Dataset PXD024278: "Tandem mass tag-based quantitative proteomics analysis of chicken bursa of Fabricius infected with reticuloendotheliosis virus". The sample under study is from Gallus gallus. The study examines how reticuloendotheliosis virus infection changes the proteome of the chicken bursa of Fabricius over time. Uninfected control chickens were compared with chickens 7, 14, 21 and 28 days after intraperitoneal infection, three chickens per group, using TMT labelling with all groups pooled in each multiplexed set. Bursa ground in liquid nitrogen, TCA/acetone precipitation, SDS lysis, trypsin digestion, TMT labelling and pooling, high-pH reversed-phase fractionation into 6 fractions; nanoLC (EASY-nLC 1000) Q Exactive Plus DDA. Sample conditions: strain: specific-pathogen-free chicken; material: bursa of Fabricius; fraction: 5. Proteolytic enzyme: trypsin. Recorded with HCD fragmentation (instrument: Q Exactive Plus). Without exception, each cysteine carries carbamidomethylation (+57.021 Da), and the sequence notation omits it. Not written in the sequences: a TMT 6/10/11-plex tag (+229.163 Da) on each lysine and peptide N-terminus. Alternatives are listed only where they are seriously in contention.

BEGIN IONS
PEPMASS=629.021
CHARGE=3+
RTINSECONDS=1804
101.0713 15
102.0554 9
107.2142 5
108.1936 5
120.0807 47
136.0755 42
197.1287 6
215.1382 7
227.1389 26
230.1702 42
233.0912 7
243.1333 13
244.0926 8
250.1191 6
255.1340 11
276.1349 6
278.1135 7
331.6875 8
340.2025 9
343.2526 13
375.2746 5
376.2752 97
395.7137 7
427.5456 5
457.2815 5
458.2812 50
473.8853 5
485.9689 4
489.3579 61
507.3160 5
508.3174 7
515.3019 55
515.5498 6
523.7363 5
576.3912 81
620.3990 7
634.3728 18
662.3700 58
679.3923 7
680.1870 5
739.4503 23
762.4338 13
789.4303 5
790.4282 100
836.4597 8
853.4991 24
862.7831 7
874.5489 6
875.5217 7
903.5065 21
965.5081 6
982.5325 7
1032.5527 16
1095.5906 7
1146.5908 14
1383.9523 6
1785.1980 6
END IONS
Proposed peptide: LN(deam)GFQLENYSLK
Chance of being right: 0.99
Alternatives: none found
Formula: C81[13C]8H139N17[15N]2O25
Calculated monoisotopic mass: 1884.0399 Da
Explained intensity: 82%
Bond coverage: 11 of 11
Ions assigned: 376.2752 (y_1 +K), 489.3579 (y_2 +L), 576.3912 (y_3 +S), 739.4503 (y_4 +Y), 853.4991 (y_5 +N), 982.5325 (y_6 +E), 343.2526 (b_1 +L), 458.2812 (b_2 +N(deam)), 515.3019 (b_3 +G), 662.3700 (b_4 +F), 790.4282 (b_5 +Q), 903.5065 (b_6 +L), 1032.5527 (b_7 +E), 1146.5908 (b_8 +N), 836.4597 (y_5-NH3), 965.5081 (y_6-NH3), 634.3728 (a_4), 762.4338 (a_5), 875.5217 (a_6), 215.1382 (internal-LE-CO), 243.1333 (internal-LE), 244.0926 (internal-EN), 250.1191 (internal-NY-CO), 276.1349 (internal-FQ), 278.1135 (internal-NY), 101.0713 (Q immonium), 102.0554 (E immonium), 120.0807 (F immonium), 136.0755 (Y immonium), 230.1702 (tag ion)